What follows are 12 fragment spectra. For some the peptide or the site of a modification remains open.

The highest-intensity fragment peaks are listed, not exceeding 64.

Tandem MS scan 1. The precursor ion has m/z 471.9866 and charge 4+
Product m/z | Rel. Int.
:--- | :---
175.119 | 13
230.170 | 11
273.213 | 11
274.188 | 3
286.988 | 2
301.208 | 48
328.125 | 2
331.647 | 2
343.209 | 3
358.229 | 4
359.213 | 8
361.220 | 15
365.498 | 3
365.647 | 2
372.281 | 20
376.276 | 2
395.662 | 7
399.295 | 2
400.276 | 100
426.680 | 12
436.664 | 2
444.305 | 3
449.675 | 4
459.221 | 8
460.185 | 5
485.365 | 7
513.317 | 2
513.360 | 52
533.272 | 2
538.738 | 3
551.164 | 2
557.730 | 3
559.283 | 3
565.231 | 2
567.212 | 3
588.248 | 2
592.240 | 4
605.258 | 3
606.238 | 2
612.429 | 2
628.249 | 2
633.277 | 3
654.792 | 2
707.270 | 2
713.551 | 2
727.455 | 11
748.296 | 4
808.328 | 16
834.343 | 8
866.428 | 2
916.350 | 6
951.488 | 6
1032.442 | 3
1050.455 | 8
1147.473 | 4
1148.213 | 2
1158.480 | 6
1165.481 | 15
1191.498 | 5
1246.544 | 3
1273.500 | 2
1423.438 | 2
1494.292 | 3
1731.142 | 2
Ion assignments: 175.119 is y(1), 230.170 is intact tag, 273.213 is a(1), 274.188 is y(2), 301.208 is b(1), 343.209 is y(3)-H2O, 361.220 is y(3), 372.281 is a(2), 400.276 is b(2), 449.675 is y(8)-H2O(2+), 485.365 is a(3), 513.360 is b(3), 612.429 is b(4), 628.249 is y(11)-H2O(2+), 727.455 is b(5), 916.350 is y(8), 1158.480 is y(10), 1273.500 is y(11)
Peptide matches:
1. (tmt)-AVLVDLEP(ox)GTMDSVR with a calcium ion in place of two protons (+37.947 Da) (unlocalised) (60%)
2. (tmt)-AVLVDLEPGTM(ox)DSVR, carrying a calcium ion in place of two protons (+37.947 Da) at an undetermined site (30%)
The site of the modification is ambiguous.

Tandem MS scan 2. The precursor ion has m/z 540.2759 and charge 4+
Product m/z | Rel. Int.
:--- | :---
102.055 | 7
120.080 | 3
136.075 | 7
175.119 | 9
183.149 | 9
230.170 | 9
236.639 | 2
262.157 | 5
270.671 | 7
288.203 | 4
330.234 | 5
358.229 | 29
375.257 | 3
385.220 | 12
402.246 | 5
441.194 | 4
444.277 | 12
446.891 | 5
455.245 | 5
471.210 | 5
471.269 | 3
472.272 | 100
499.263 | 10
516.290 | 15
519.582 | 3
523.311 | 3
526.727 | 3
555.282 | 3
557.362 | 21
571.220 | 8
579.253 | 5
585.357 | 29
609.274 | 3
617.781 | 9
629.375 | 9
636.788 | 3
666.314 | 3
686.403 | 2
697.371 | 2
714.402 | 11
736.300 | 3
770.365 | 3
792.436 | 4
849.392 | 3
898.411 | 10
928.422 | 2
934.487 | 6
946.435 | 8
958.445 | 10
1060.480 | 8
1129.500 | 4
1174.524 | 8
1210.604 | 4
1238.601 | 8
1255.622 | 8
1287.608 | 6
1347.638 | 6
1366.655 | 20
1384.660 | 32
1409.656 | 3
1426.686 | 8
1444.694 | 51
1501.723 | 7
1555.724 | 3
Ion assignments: 102.055 is imm. E, 120.080 is imm. F, 136.075 is imm. Y, 175.119 is y(1), 230.170 is intact tag, 288.203 is y(2), 330.234 is a(1), 358.229 is b(1), 385.220 is y(3)-NH3, 402.246 is y(3), 444.277 is a(2), 455.245 is b(2)-NH3, 472.272 is b(2), 499.263 is y(4)-NH3, 516.290 is y(4), 557.362 is a(3), 585.357 is b(3), 617.781 is y(9)(2+), 629.375 is y(5), 686.403 is a(4), 697.371 is b(4)-NH3, 714.402 is b(4), 792.436 is y(6), 1210.604 is a(8), 1238.601 is b(8), 1347.638 is y(10), 1366.655 is b(9), 1426.686 is y(11)-H2O, 1444.694 is y(11), 1555.724 is y(12)-H2O
Peptide matches:
1. (tmt)-QNLEPLFEQYINNLR with a calcium ion in place of two protons (+37.947 Da) (unlocalised) (90%)

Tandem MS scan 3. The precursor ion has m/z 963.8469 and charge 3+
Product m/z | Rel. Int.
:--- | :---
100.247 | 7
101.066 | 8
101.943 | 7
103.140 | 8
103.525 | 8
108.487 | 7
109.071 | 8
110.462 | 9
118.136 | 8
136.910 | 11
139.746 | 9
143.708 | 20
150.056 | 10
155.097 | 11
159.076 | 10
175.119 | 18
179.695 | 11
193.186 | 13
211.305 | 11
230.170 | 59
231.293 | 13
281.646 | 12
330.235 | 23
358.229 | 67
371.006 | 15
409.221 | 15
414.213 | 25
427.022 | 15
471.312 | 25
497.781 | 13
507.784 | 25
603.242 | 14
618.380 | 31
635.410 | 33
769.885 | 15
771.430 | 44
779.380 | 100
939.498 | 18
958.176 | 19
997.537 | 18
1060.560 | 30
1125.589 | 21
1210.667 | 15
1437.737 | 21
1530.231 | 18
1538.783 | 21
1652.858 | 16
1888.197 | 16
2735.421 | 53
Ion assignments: 159.076 is TG internal, 175.119 is y(1), 230.170 is intact tag, 330.235 is a(1), 358.229 is b(1), 409.221 is y(3), 414.213 is LFH(ox) internal, 471.312 is b(2), 618.380 is b(3), 769.885 is y(12)(2+), 771.430 is b(4), 779.380 is y(7), 958.176 is precursor-NH3(3+), 997.537 is b(6), 1125.589 is b(7), 1437.737 is y(11), 1538.783 is y(12)
Peptide matches:
1. (tmt)-QLFH(ox)PEQLITGK(tmt)EDAANNYAR (75%)

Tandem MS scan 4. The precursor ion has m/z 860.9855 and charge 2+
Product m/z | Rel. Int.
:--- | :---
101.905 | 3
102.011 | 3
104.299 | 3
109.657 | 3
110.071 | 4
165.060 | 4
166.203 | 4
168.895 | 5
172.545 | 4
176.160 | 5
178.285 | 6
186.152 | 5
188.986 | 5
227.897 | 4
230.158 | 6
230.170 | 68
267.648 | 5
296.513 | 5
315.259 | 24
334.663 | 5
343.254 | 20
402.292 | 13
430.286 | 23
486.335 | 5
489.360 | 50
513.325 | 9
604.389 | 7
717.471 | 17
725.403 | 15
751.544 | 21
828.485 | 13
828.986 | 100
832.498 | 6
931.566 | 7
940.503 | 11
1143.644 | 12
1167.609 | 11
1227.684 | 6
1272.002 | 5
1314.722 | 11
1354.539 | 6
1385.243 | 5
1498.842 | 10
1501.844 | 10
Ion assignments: 230.170 is intact tag, 315.259 is a(1), 343.254 is b(1), 402.292 is a(2), 430.286 is b(2), 489.360 is y(2), 513.325 is b(3)-CH4SO, 604.389 is y(3), 717.471 is y(4), 725.403 is b(5)-CH4SO, 828.485 is precursor-CH4SO(2+), 828.986 is precursor-CH4SO(2+) iso1, 832.498 is y(5), 931.566 is y(6), 1143.644 is y(8), 1167.609 is b(9)-CH4SO
Peptide matches:
1. (tmt)-ISM(ox)PDVDLDLK(tmt) as its M+1 isotope (99%)
Modified residues: a TMT 6/10/11-plex tag on the N-terminus, oxidation on M3 and a TMT 6/10/11-plex tag on K11; Protein match: AHNAK nucleoprotein (AHNAK, A0A8C0MJ24)

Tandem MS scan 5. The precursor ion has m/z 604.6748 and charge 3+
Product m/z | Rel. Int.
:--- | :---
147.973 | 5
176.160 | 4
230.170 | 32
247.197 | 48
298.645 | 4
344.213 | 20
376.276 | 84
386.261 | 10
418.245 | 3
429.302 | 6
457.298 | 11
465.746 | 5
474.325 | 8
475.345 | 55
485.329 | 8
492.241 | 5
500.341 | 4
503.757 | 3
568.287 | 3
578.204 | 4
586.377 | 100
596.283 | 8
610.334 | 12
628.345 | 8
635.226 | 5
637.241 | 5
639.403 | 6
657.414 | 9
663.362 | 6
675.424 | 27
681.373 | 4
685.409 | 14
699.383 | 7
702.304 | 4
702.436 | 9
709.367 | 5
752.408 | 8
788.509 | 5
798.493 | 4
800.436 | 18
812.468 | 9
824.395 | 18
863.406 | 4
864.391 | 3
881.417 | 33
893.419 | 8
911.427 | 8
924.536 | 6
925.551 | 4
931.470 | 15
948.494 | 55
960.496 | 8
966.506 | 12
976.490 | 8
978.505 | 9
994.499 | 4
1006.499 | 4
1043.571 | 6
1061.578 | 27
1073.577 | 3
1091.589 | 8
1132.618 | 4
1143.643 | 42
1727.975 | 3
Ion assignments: 230.170 is intact tag, 344.213 is b(1), 376.276 is y(1), 429.302 is a(2), 457.298 is b(2), 475.345 is y(2), 568.287 is a(3), 586.377 is y(3)-H2O, 596.283 is b(3), 657.414 is y(4)-H2O, 675.424 is y(4), 681.373 is a(4), 709.367 is b(4), 788.509 is y(5), 824.395 is b(5), 893.419 is b(6)-H2O, 911.427 is b(6), 1006.499 is b(7)-H2O
Peptide matches:
1. (tmt)-NLDLDSIIAEVK(tmt) and an aluminium ion in place of three protons (+23.958 Da), position not fixed by the fragments (90%)

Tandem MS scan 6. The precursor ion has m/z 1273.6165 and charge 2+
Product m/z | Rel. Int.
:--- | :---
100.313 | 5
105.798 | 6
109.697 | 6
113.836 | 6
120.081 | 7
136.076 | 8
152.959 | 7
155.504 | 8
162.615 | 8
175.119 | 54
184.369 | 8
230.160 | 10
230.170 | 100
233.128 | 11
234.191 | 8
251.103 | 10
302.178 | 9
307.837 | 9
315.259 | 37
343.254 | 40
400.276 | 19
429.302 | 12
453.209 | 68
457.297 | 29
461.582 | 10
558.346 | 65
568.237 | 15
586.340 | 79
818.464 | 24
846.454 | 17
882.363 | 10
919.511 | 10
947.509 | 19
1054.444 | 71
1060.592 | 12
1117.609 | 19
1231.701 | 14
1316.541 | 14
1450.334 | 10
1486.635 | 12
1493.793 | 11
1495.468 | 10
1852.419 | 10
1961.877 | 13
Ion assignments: 120.081 is imm. F, 136.076 is imm. Y, 175.119 is y(1), 230.170 is intact tag, 315.259 is a(1), 343.254 is b(1), 400.276 is b(2), 429.302 is a(3), 453.209 is y(3), 457.297 is b(3), 558.346 is a(4), 568.237 is y(4), 586.340 is b(4), 818.464 is a(6), 846.454 is b(6), 882.363 is y(7), 919.511 is a(7), 947.509 is b(7), 1054.444 is y(9), 1060.592 is b(8), 1117.609 is b(9), 1316.541 is y(11), 1486.635 is y(13)
Peptide matches:
1. (tmt)-IGGEPYTLGLFDTAGQEDYDR (99%)
Modified residues: a TMT 6/10/11-plex tag on the N-terminus

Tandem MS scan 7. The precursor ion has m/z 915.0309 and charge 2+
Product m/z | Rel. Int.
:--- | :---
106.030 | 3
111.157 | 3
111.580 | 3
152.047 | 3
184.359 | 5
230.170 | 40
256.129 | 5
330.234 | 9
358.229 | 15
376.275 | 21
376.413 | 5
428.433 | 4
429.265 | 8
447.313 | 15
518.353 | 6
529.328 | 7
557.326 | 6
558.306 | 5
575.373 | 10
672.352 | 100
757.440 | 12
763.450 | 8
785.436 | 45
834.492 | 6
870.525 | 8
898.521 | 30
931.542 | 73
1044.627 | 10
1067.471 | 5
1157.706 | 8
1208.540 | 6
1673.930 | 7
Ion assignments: 230.170 is intact tag, 256.129 is PAS internal, 330.234 is a(2), 358.229 is b(2), 376.275 is y(1), 429.265 is b(3), 447.313 is y(2), 518.353 is y(3), 529.328 is a(4), 557.326 is b(4), 575.373 is y(4), 672.352 is b(5), 757.440 is a(6), 763.450 is y(6), 785.436 is b(6), 834.492 is y(7), 870.525 is a(7), 898.521 is b(7), 931.542 is y(8), 1044.627 is y(9), 1157.706 is y(10)
Peptide matches:
1. (tmt)-GAAQN(deam)IIPASTGAAK(tmt) (90%)
2. (tmt)-GAAQ(deam)NIIPASTGAAK(tmt) (5%)
The site of the modification is ambiguous.
Modified residues: a TMT 6/10/11-plex tag on the N-terminus, deamidation on N5 and a TMT 6/10/11-plex tag on K15

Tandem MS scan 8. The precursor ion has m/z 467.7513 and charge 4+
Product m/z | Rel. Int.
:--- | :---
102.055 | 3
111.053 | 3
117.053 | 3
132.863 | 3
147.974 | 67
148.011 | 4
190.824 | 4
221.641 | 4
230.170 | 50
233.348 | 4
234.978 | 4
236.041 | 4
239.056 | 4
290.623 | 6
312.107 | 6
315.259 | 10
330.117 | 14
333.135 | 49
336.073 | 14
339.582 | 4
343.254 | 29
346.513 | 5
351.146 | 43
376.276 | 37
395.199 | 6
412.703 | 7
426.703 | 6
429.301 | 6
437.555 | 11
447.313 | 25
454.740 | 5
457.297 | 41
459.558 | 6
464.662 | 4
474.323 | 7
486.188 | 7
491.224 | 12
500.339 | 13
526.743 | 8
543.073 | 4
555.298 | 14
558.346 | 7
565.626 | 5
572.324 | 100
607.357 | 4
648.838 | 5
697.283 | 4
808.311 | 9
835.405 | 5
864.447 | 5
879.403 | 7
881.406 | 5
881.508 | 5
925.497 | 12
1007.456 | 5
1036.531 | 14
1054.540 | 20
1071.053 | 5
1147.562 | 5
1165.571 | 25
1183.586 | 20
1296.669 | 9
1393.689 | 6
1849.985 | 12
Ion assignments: 102.055 is imm. E, 230.170 is intact tag, 315.259 is a(1), 343.254 is b(1), 376.276 is y(1), 429.301 is a(2), 447.313 is y(2), 457.297 is b(2), 555.298 is b(3)-NH3, 558.346 is y(3)-NH3, 572.324 is b(3), 648.838 is y(9)(2+), 1036.531 is y(7)-H2O, 1054.540 is y(7), 1165.571 is b(8), 1183.586 is y(8), 1296.669 is y(9), 1393.689 is y(10)-H2O
Peptide matches:
1. (tmt)-LNDLEEALQQAK(tmt) + a calcium ion in place of two protons (+37.947 Da) (site open) (90%)
Protein match: Keratin, type II cytoskeletal 2 epidermal (KRT2, P35908)

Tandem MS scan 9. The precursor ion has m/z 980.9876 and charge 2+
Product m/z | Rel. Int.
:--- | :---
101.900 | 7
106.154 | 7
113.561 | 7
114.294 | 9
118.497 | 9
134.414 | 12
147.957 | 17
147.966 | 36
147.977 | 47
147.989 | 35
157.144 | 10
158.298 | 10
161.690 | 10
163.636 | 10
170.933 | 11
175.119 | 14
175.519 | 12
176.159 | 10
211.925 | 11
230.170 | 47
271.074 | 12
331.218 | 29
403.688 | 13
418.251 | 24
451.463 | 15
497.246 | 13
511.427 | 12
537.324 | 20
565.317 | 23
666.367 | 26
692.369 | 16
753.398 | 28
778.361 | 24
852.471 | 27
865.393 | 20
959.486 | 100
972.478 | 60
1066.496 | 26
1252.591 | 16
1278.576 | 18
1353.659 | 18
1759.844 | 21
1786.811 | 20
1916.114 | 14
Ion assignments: 175.119 is y(1), 230.170 is intact tag, 331.218 is b(1), 418.251 is b(2), 537.324 is a(3), 565.317 is b(3), 666.367 is b(4), 753.398 is b(5), 778.361 is y(10), 852.471 is b(6), 865.393 is y(11)
Peptide matches:
1. (tmt)-TSFTSVSRSGGGGGGGFGR as its M+1 isotope (90%)
Modified residues: a TMT 6/10/11-plex tag on the N-terminus; Protein match: Keratin, type II cytoskeletal 5 (KRT5, P13647)

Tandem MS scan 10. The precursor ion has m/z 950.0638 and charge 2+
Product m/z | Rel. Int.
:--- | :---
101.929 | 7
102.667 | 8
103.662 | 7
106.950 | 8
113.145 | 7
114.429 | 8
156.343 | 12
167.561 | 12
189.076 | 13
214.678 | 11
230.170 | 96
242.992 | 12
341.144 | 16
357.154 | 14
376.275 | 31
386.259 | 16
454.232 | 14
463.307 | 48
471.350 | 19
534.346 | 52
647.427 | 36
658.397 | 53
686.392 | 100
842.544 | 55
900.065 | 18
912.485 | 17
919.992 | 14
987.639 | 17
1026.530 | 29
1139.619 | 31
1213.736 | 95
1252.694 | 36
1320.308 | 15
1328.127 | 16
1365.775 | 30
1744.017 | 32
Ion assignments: 230.170 is intact tag, 341.144 is PEN internal, 376.275 is y(1), 454.232 is PENL internal, 463.307 is y(2), 534.346 is y(3), 647.427 is y(4), 658.397 is a(3), 686.392 is b(3), 912.485 is b(5), 987.639 is y(7), 1026.530 is b(6), 1139.619 is b(7), 1213.736 is y(9), 1252.694 is b(8), 1365.775 is b(9)
Peptide matches:
1. (tmt)-DLK(succ)PENLLLASK(tmt) (90%)
Modified residues: a TMT 6/10/11-plex tag on the N-terminus, succinylation on K3 and a TMT 6/10/11-plex tag on K12

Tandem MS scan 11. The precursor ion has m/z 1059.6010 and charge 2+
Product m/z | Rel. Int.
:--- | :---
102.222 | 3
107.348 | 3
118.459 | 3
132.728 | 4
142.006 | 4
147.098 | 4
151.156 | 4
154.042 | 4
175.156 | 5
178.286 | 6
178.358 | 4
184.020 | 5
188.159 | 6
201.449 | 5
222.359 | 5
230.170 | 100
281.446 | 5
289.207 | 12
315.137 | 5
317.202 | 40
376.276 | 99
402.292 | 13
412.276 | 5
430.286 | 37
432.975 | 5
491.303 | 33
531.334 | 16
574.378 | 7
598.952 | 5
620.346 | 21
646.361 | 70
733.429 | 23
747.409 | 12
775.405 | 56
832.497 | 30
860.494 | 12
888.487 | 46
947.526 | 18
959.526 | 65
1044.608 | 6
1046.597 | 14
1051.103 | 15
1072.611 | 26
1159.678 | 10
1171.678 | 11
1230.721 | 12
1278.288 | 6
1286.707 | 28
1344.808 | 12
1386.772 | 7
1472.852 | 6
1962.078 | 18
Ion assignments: 230.170 is intact tag, 289.207 is a(1), 317.202 is b(1), 376.276 is y(1), 402.292 is a(2), 412.276 is b(2)-H2O, 430.286 is b(2), 491.303 is y(2), 531.334 is b(3), 620.346 is y(3), 646.361 is b(4), 733.429 is y(4), 747.409 is a(5), 775.405 is b(5), 832.497 is y(5), 860.494 is a(6), 888.487 is b(6), 947.526 is y(6), 959.526 is b(7), 1044.608 is a(8), 1046.597 is y(7), 1072.611 is b(8), 1159.678 is y(8), 1171.678 is b(9), 1230.721 is y(9), 1286.707 is b(10), 1472.852 is y(11)
Peptide matches:
1. (tmt)-SLTDELALVDVLEDK(tmt) (75%)

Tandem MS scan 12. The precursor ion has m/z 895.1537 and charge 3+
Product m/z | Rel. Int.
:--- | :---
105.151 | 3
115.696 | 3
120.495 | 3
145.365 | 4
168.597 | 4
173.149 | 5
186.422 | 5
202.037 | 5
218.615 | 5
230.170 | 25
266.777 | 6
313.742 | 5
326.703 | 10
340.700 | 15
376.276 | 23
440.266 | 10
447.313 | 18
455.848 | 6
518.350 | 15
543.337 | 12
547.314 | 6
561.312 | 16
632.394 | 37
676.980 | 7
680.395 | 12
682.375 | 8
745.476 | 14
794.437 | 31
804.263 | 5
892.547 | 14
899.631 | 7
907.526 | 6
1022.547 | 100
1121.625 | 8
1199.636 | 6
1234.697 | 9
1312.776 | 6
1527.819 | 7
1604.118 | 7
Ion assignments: 230.170 is intact tag, 340.700 is b(4)(2+), 376.276 is y(1), 447.313 is y(2), 518.350 is y(3), 543.337 is b(3), 561.312 is b(8)(2+), 632.394 is y(4), 680.395 is b(4), 682.375 is b(10)(2+), 745.476 is y(5), 794.437 is b(5), 892.547 is y(6), 907.526 is b(6), 1022.547 is b(7), 1121.625 is b(8), 1234.697 is b(9)
Peptide matches:
1. (tmt)-LGE(me)HNIDVLEGNEQFINAAK(tmt) (85%)
Modified residues: a TMT 6/10/11-plex tag on the N-terminus, methylation on E3 and a TMT 6/10/11-plex tag on K20; Protein match: Trypsin (P00761)

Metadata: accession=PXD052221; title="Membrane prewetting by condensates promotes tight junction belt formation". This sample is of Canis lupus familiaris origin. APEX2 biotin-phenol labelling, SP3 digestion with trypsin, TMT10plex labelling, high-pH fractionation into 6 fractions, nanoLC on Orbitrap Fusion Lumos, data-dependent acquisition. Protein digestion was performed with trypsin. Instrument = Orbitrap Fusion Lumos.